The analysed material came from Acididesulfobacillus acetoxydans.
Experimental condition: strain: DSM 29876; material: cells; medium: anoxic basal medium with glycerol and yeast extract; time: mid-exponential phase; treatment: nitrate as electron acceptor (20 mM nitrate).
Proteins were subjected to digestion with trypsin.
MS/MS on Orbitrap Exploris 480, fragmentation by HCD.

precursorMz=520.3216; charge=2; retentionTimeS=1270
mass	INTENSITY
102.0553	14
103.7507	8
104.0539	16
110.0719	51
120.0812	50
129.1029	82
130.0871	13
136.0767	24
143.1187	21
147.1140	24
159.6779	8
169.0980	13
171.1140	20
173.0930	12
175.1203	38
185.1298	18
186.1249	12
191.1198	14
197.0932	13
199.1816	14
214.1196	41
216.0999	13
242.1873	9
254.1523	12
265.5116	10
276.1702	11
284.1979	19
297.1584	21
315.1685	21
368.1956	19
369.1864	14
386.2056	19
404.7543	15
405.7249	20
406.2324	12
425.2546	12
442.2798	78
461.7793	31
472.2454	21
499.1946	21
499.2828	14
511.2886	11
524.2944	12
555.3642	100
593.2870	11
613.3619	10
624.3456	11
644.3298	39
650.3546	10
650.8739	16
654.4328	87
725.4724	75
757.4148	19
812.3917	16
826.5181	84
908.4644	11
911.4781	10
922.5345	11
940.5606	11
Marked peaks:
- y1, 175.1203
- y4, 442.2798
- y5, 555.3642
- y6, 654.4328
- y7, 725.4724
- y8, 826.5181
- y9, 940.5606
- b2, 214.1196
- b3, 315.1685
- b4, 386.2056
- y4-NH3, 425.2546
- y8-H2O^2, 404.7543
- y9-H2O^2, 461.7793
- b2-NH3, 197.0932
- b3-H2O, 297.1584
- b4-H2O, 368.1956
- a2, 186.1249
- AV-CO internal, 143.1187
- AV internal, 171.1140
- TA internal, 173.0930
- NT internal, 216.0999
- AVL internal, 284.1979
Top candidate: VNTAVLPLGR 99%
Formula: C46H82N14O13
Cleavages seen: 7 of 9
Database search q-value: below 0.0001
Source protein: Methylmalonyl-CoA epimerase (DEACI_2479, A0A8S0X5N3)
Location: 45-54
Organism: Acididesulfobacillus acetoxydans